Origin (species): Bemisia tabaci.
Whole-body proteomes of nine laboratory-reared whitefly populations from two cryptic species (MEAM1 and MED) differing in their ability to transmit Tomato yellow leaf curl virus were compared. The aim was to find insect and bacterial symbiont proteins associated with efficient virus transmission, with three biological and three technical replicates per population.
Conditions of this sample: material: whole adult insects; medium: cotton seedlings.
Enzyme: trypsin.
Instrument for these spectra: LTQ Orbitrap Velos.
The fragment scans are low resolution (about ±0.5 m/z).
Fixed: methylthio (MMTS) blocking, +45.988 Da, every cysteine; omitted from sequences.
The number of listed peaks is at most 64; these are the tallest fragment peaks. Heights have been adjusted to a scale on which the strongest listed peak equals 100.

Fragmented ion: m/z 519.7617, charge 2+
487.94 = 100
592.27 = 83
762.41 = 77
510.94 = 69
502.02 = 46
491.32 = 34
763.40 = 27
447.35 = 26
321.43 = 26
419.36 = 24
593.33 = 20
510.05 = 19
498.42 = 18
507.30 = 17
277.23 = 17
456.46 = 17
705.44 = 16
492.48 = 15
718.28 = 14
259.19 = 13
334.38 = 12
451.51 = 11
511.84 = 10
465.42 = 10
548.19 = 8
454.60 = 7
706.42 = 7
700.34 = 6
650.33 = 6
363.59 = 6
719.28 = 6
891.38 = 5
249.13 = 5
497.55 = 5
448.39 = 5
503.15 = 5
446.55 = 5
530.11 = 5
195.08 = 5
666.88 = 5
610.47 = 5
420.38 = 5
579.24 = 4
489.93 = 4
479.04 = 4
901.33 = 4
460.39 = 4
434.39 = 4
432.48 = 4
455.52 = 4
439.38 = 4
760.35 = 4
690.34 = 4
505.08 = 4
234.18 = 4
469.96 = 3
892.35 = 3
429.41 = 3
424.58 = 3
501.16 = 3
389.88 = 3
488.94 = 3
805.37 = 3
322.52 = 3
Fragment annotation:
- y2, 234.18
- a2, 249.13
- b2-H2O, 259.19
- b2, 277.23
- y3, 321.43
- b3, 334.38
- a4, 419.36
- y4, 434.39
- b4, 447.35
- b4 iso1, 448.39
- y5, 491.32
- p-H2O++, 510.94
- b5, 548.19
- y6, 592.27
- y6 iso1, 593.33
- b7-H2O, 700.34
- y7, 705.44
- y7 iso1, 706.42
- b7, 718.28
- b7 iso1, 719.28
- y8, 762.41
- y8 iso1, 763.40
- b8, 805.37
- y9, 891.38
Best candidate: M(+15.99)EGITGISSK
Probability correct: 0.99
Calculated mass: 1037.5063 Da
Bond coverage: 8 of 9
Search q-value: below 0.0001
Taxon: Bemisia tabaci
Observed mass: 1037.509 Da
Order not fixed by the main ion series: S9-K10